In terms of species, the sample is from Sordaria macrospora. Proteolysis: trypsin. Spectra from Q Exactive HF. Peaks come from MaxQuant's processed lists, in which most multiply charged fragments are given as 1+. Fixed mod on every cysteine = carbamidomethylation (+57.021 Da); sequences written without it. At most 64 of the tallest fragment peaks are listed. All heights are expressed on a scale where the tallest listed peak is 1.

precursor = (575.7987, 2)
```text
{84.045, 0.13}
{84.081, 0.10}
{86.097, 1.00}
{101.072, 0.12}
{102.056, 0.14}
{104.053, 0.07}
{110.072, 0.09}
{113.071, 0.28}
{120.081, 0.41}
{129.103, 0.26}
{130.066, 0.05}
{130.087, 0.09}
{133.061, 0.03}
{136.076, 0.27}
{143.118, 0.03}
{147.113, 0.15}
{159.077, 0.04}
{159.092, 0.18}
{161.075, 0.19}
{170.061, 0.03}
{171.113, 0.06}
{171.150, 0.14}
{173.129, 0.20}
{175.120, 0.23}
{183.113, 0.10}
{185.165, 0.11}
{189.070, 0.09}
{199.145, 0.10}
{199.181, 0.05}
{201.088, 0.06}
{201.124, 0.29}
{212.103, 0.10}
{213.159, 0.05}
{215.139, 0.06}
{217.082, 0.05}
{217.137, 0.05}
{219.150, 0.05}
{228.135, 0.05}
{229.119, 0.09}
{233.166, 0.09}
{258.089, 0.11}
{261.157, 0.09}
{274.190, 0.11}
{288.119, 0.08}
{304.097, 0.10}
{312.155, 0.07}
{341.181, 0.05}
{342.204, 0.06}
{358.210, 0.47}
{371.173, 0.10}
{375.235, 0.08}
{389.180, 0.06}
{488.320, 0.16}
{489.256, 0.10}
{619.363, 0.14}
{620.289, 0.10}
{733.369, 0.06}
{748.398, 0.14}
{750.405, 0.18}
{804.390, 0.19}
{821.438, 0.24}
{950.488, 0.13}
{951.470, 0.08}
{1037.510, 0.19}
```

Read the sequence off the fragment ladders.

For precursor m/z 575.7987 and charge 2+: neutral mass 1149.583 Da.

y ions read from the C-terminal end; the starting point is water plus a proton (19.018):
y1 175.120: +156.102 = R
y3 375.235: +200.115 = a gap that could be L/I + S, or T + V
y4 488.320: +113.085 = L/I
y5 619.363: +131.043 = M
y6 750.405: +131.042 = M
y7 821.438: +71.033 = A
y8 950.488: +129.050 = E
y9 1037.510: +87.022 = S
Taking the last y ion from MH+ leaves 113.08 = L/I

That gives LSEAMML[200.115]R; these steps do not settle the rest. L = Leu or Ile.

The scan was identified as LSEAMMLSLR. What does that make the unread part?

SL weighs 200.116, for the gap of 200.115.
Calculated mass 1149.589 Da; observed 1149.583 Da.

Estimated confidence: confident, 99%
Peaks accounted for: 84.045 = immonium E-H2O, 86.097 = immonium L/I, 102.056 = immonium E, 104.053 = immonium M, 173.129 = a2, 175.120 = y1, 183.113 = b2-H2O, 201.088 = int(EA), 201.124 = b2, 217.082 = int(SE), 288.119 = int(SEA), 312.155 = b3-H2O, 358.210 = y3-NH3, 375.235 = y3, 488.320 = y4, 619.363 = y5, 733.369 = y6-NH3, 750.405 = y6, 821.438 = y7, 950.488 = y8, 1037.510 = y9